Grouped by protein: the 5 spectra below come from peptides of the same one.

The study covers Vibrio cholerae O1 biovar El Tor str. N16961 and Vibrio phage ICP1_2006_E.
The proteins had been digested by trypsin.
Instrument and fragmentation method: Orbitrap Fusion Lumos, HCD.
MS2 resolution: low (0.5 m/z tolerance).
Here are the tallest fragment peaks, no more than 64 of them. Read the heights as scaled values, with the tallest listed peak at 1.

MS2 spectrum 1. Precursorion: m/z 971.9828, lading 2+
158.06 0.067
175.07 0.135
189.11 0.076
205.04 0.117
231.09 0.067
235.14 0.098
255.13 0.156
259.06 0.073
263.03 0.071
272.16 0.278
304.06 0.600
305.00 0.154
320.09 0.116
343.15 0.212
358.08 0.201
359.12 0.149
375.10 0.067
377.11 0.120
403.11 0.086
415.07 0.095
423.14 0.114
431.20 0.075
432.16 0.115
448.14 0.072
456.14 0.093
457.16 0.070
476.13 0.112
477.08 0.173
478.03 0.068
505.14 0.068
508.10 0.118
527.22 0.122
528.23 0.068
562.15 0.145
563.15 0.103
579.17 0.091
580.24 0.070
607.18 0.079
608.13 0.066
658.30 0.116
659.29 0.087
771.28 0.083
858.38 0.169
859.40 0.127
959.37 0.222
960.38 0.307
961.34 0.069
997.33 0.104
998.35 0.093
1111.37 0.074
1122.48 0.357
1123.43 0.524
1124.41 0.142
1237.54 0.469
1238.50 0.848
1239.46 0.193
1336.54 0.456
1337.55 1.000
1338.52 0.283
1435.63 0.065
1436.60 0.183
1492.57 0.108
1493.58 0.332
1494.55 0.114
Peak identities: y1 (175.07), y2 (272.16), y3 (343.15), y4 (456.14), y5 (527.22), y6 (658.30), y7 (771.28), y8 (858.38), y9 (959.37), y10 (1122.48), y11 (1237.54), y12 (1336.54), y13 (1435.63), y14 (1492.57), b2 (189.11), b3 (304.06), b5 (508.10), b6 (607.18), y1-NH3 (158.06), a4 (423.14), a6 (579.17)
Best match: MGDFGVVDYTSLMALAPR - 99%

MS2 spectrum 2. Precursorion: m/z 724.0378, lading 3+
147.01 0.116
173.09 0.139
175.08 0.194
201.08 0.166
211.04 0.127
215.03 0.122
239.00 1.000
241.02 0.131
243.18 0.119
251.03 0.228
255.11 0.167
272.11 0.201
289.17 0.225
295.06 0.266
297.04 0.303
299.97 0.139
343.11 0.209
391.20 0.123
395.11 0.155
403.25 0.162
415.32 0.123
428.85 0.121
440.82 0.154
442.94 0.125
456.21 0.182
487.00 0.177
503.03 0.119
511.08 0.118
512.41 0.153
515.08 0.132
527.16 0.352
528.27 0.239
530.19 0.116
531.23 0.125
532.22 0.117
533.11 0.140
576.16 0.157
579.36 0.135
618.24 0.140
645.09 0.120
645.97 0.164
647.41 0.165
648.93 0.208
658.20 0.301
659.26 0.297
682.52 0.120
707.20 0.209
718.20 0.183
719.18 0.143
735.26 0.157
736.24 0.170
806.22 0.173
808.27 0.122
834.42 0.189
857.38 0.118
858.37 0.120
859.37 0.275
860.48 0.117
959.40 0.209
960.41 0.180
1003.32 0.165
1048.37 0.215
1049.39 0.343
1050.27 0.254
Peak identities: y1 (175.08), y2 (272.11), y3 (343.11), y4 (456.21), y5 (527.16), y6 (658.20), y8 (858.37), y9 (959.40), b5 (531.23), b7 (735.26), b10 (1048.37), b2-NH3 (211.04), a7 (707.20)
Best match: ARMGDFGVVDYTSLMALAPR - 99%

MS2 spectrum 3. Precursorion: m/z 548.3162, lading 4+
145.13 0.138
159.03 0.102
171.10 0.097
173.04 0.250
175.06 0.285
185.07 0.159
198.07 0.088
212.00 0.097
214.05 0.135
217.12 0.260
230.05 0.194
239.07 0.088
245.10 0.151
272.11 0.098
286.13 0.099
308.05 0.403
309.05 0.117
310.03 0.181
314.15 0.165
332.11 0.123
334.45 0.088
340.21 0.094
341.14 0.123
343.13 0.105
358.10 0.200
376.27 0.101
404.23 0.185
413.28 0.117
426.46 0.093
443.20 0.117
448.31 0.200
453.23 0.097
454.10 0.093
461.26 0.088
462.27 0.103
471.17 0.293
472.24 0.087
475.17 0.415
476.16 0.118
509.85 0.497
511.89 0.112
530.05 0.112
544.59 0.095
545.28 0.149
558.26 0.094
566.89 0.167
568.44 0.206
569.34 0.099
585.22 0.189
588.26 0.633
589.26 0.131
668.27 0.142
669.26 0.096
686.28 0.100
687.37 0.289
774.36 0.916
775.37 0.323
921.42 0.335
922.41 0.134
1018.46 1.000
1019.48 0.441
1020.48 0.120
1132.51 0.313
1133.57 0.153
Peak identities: y1 (175.06), y3 (404.23), y4 (475.17), y5 (588.26), y6 (687.37), y7 (774.36), y8 (921.42), y8²⁺ (461.26), y9 (1018.46), y9²⁺ (509.85), y10 (1132.51), y10²⁺ (566.89), b2 (230.05), b4 (358.10), b5 (471.17), b6 (585.22), b7 (686.28), b2-H2O (212.00), b7-H2O (668.27), a5 (443.20), b5 isotope (472.24), y4 isotope (476.16), y5 isotope (589.26), y7 isotope (775.37), y8 isotope (922.41), y9 isotope (1019.48), y10 isotope (1133.57)
Best match: KTGAINTTTAVNPFSVLATKR - 99%

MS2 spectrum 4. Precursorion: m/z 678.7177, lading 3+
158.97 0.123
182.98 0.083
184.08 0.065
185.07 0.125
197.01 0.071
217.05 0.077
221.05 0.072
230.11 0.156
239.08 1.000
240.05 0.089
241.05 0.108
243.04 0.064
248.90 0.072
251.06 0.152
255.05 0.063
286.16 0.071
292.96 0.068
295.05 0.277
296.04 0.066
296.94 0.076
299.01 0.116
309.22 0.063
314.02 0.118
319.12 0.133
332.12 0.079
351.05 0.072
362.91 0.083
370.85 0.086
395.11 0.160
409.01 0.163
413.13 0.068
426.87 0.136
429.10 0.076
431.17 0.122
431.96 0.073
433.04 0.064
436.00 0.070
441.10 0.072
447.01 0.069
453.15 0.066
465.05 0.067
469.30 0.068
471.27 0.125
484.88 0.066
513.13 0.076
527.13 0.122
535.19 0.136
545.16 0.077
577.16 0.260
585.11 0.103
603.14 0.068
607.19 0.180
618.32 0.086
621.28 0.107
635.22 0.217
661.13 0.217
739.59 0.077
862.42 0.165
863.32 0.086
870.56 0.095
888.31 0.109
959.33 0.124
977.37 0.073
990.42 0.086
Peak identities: y3 (319.12), y6 (618.32), y8 (862.42), b2 (230.11), b9 (888.31), b13²⁺ (635.22), b5-H2O (453.15), b5 or b10-H2O²⁺ (471.27), y8 isotope (863.32)
Best match: KTGAINTTTAVNPFSVLATK - 99%

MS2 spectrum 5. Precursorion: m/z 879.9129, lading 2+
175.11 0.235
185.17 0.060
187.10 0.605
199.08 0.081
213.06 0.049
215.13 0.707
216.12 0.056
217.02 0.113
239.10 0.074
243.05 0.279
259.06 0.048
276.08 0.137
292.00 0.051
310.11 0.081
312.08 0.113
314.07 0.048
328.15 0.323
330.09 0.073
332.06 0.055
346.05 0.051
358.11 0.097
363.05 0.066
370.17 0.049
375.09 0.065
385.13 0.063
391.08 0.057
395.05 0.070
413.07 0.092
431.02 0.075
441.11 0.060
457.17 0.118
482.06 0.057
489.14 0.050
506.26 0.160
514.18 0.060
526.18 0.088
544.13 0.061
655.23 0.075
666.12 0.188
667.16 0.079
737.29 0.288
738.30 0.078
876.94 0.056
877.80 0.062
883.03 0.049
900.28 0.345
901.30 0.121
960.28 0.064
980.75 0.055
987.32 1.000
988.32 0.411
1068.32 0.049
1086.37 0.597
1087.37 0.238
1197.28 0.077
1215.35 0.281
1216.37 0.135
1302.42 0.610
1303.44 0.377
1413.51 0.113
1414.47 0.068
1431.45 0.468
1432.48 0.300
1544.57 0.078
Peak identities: y1 (175.11), y2 (276.08), y3 (375.09), y4 (506.26), y5 (666.12), y6 (737.29), y7 (900.28), y8 (987.32), y9 (1086.37), y10 (1215.35), y11 (1302.42), y12 (1431.45), y13 (1544.57), b2 (215.13), b3 (328.15), b4 (457.17), b5 (544.13), y2-NH3 (259.06), y3-NH3 (358.11), y4-NH3 (489.14), y9-H2O (1068.32), y12-H2O (1413.51), b3-H2O (310.11), b5-H2O (526.18), b6-H2O (655.23), a2 (187.10), y5 isotope (667.16), y6 isotope (738.30), y7 isotope (901.30), y8 isotope (988.32), y9 isotope (1087.37), y10 isotope (1216.37), y11 isotope (1303.44), y12 isotope (1432.48)
Best match: DVIESEVSYAC[+57.0215]MVTR - 99%

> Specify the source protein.
Putative major head protein (ORF122, F1D1E5, Vibrio phage).

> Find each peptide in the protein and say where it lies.
ARMGDFGVVDYTSLMALAPR (2-21), MGDFGVVDYTSLMALAPR (4-21), KTGAINTTTAVNPFSVLATK (168-187), KTGAINTTTAVNPFSVLATKR (168-188), DVIESEVSYACMVTR (313-327).

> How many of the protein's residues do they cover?
Coverage: 56 of 339 residues, 17%.